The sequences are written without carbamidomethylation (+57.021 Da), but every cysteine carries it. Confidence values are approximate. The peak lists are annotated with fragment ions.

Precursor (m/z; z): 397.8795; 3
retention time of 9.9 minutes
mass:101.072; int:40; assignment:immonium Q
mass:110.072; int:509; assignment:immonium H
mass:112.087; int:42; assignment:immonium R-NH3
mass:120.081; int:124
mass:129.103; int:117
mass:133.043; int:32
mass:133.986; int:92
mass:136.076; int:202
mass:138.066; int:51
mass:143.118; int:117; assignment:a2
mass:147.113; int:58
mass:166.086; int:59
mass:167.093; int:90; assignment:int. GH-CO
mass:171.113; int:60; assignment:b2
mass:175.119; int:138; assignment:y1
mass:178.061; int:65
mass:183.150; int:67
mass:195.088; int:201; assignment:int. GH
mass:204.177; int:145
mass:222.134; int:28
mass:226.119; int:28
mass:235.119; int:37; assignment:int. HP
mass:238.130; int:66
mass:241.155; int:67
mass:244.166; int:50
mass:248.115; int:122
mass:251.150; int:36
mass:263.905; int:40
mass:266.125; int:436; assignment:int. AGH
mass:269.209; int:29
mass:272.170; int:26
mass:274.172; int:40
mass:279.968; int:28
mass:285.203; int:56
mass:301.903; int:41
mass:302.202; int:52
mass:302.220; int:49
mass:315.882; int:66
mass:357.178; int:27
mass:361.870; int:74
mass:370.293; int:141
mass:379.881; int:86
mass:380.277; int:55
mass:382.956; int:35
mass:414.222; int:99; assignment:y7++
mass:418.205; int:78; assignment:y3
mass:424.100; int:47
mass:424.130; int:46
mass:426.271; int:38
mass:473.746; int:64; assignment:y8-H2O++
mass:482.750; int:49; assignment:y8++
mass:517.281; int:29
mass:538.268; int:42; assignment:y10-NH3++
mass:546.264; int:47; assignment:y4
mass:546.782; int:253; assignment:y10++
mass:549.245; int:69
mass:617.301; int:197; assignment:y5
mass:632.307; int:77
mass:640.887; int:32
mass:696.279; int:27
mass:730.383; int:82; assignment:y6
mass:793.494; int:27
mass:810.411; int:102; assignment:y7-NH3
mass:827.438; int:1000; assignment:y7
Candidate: VAGHPLAQNER, probability 99%
PTMs: none
Elemental formula: C50H82N18O16
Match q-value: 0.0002
Organism: Homo sapiens
Order not fixed by the main ion series: N9-E10

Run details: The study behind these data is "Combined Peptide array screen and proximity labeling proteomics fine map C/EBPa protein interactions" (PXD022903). In terms of species, the sample is from Homo sapiens. The study maps protein interactions of the transcription factor C/EBPα in myeloid cells, combining peptide array pulldowns (PRISMA) with BioID proximity labeling. In BioID, NB4 cells expressing doxycycline-inducible C/EBPα fused to the BirA* biotin ligase (isoforms p42, p30, and an arginine-to-leucine mutant of p30) are compared with cells expressing the ligase only or with non-induced cells. Sample details: strain: NB4; material: cells; extract: neutravidin pulldown of biotinylated proteins; method: BioID, label-free DDA, Q Exactive HF-X. The sample was digested using trypsin. Dissociation method: HCD.